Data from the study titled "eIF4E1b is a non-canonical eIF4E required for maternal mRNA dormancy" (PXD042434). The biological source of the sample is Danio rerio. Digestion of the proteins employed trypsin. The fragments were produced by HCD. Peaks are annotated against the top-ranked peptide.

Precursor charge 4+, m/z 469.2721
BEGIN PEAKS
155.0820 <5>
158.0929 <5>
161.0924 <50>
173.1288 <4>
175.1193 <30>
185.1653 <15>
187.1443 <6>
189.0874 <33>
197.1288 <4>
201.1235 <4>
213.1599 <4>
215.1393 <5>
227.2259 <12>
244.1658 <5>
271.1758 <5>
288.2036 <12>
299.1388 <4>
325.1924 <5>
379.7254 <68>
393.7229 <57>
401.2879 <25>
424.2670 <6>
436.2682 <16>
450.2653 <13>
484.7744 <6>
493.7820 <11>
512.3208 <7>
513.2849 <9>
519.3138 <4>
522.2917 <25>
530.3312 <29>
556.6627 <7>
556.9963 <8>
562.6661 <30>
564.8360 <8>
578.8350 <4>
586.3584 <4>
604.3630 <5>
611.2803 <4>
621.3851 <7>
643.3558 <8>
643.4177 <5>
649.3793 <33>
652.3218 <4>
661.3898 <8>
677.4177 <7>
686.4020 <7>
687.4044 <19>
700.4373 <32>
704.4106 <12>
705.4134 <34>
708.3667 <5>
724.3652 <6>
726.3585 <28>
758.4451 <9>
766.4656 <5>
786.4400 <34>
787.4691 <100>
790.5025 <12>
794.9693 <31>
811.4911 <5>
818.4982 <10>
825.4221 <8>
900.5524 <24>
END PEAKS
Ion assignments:
155.0820: int(PG)
158.0929: y1-NH3+
161.0924: a2+
173.1288: int(LS-CO)
175.1193: y1+
189.0874: b2+
201.1235: int(LS)
271.1758: y2-NH3+
288.2036: y2+
401.2879: y3+
424.2670: int(PGLR)
512.3208: y4-H2O+
519.3138: y9++
530.3312: y4+
562.6661: y15+++
643.4177: y5+
649.3793: int(PGLRPQ)
700.4373: y6+
766.4656: y13++
787.4691: y7+
794.9693: y14++
900.5524: y8+
Sequence: STPGLRPQHLSGLELLR
Chance of being right: 99%
Calculated monoisotopic mass: 1873.0534 Da
Precursor error: +3.2 ppm
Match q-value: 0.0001
Measured neutral mass: 1873.059 Da
Residues whose order the peaks leave open: S1-T2, L5-Q8